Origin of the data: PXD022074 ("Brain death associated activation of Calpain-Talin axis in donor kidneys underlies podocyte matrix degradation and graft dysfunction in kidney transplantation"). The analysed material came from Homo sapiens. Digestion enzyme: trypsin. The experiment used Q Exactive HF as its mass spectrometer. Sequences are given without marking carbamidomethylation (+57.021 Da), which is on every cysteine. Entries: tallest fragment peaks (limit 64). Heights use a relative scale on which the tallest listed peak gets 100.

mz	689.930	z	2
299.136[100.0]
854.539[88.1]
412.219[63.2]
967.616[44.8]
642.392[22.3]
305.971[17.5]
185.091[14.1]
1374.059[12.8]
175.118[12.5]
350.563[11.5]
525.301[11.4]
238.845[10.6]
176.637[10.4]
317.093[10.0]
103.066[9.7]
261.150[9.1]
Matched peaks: [(175.12, "y(1)"), (642.39, "y(6)"), (854.54, "y(8)"), (967.62, "y(9)"), (185.09, "b(2)"), (299.14, "b(3)"), (412.22, "b(4)"), (525.30, "b(5)")]
First choice: (ac)-AANLIVLSLPVAR 85%
Calculated mass: 1377.8344 Da | Share of listed intensity explained: 80% | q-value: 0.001 | Protein's organism: Homo sapiens | Residues the ladder does not order: A1-A2, V6-L7, S8-A12